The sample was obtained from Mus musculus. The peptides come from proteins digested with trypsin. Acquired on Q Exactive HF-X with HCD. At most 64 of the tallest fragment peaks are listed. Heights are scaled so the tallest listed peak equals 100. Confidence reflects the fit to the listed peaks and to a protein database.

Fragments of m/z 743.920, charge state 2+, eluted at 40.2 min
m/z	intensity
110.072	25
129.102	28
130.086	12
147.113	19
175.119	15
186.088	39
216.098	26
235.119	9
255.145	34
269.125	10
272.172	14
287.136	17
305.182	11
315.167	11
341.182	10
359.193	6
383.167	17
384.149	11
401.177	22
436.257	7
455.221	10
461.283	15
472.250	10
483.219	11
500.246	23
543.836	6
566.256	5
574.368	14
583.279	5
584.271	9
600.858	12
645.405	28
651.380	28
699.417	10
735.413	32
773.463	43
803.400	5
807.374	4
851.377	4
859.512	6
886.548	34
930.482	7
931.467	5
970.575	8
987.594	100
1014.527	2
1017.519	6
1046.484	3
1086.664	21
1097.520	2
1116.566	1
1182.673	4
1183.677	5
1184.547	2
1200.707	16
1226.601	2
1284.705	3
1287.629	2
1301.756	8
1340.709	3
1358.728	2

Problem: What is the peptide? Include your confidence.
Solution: ANTNVTLQALRGTK
Match probability: 99%

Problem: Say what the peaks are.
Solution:
m/z 147.11: y1
m/z 305.18: y3
m/z 461.28: y4
m/z 574.37: y5
m/z 645.41: y6
m/z 773.46: y7
m/z 886.55: y8
m/z 987.59: y9
m/z 1086.66: y10
m/z 543.84: y10^2
m/z 1200.71: y11
m/z 600.86: y11^2
m/z 1301.76: y12
m/z 651.38: y12^2
m/z 186.09: b2
m/z 287.14: b3
m/z 401.18: b4
m/z 500.25: b5
m/z 129.10: y1-18
m/z 130.09: y1-17
m/z 970.58: y9-17
m/z 1183.68: y11-17
m/z 269.13: b3-18
m/z 383.17: b4-18
m/z 384.15: b4-17
m/z 483.22: b5-17
m/z 583.28: b6-18
m/z 584.27: b6-17
m/z 472.25: a5
m/z 735.41: p-17^2
m/z 216.10: internal-NT
m/z 315.17: internal-TNV